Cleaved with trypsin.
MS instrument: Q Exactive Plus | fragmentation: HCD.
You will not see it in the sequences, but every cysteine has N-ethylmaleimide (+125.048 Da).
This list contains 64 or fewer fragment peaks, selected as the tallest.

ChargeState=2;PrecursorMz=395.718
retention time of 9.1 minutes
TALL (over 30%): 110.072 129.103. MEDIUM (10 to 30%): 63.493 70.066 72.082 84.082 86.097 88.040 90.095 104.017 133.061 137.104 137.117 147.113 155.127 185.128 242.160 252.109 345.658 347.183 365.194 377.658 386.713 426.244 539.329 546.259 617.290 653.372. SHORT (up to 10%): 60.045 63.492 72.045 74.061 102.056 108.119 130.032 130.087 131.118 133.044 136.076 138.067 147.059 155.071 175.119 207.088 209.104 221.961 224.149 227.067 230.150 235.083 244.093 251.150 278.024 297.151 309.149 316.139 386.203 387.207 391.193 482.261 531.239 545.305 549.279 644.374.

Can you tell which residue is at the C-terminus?
K, lysine.

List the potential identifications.
HNLPSSK(+8)
Reliability: 99%

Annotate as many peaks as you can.
mz,ion
60.05,immonium S
70.07,immonium P
86.10,immonium L/I
110.07,immonium H
137.12,y1-H2O
155.13,y1
224.15,y2-H2O
235.08,b2-NH3
242.16,y2
252.11,b2
347.18,b3-H2O
365.19,b3
386.71,parent-H2O 2+
387.21,parent-NH3 2+
426.24,y4
539.33,y5
549.28,b5
653.37,y6

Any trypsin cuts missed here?
None were missed.